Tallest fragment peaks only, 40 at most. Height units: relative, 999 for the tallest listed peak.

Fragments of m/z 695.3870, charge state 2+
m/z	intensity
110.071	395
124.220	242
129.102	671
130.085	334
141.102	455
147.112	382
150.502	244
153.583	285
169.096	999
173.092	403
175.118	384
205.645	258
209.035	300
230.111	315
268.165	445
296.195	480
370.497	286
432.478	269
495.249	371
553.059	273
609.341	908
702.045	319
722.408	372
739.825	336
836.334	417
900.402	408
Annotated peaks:
mz,ion
147.112,y1 +K
495.249,y4 +YQG
722.408,y6 +KV
609.341,y11^2
173.092,b2 +AT
129.102,y1-H2O
130.085,y1-NH3
Likeliest peptide: ATPAVLDKVYQGK
Probability: 0.90
Close rivals: none found
Chemical formula: C63H104N16O19
Theoretical neutral mass: 1388.7664 Da
Precursor mass error: -5.0 ppm
Matched intensity: 33%
Cleavages seen: 4 of 12

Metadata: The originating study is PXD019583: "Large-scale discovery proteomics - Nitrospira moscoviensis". The origin of the sample is Nitrospira moscoviensis. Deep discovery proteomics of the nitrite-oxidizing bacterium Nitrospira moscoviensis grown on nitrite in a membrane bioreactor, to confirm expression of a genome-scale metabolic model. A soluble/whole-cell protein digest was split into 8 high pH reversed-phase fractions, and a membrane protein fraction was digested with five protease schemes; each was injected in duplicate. The sample: run type: fraction series; strain: M-1; genome: NZ_CP011801.1; material: cells; medium: NOB mineral salts medium with nitrite; setting: membrane bioreactor, steady state; extract: soluble protein fraction, high pH reversed-phase fractionated; fraction: high pH fraction 4. Enzyme used for proteolysis: trypsin. The instrument was Q Exactive.